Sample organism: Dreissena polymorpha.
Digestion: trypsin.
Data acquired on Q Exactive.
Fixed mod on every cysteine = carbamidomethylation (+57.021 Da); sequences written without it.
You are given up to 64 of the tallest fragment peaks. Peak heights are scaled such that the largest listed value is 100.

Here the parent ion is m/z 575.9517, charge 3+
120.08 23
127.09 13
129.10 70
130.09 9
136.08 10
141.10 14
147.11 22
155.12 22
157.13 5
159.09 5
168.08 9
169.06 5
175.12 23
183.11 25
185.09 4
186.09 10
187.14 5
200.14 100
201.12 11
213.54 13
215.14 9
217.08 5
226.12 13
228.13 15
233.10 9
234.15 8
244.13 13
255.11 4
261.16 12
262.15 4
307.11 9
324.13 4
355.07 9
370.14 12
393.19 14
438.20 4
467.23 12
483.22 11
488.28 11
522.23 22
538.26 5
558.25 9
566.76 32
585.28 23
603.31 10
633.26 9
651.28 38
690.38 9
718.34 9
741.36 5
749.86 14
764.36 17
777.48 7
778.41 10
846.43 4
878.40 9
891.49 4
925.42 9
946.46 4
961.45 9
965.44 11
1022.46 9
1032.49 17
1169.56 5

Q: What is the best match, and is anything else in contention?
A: NIDTLHADKDDLNNK [99%]

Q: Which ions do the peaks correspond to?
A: 129.10 y1-H2O; 130.09 y1-NH3; 147.11 y1; 200.14 a2; 228.13 b2; 244.13 y2-NH3; 261.16 y2; 324.13 int(HAD); 467.23 int(DTLH); 488.28 y4; 585.28 y10++; 603.31 y5; 718.34 y6; 741.36 y13-NH3++; 749.86 y13++; 846.43 y7; 961.45 y8; 1032.49 y9; 1169.56 y10

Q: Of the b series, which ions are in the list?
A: b2.

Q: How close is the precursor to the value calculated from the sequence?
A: Compared with the calculated m/z (575.9516), the error amounts to +0.2 ppm.

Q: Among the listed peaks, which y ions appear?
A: y1, y2, y4, y5, y6, y7, y8, y9, y10 and y13.

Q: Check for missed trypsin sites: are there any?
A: Total missed: 1 (after K9).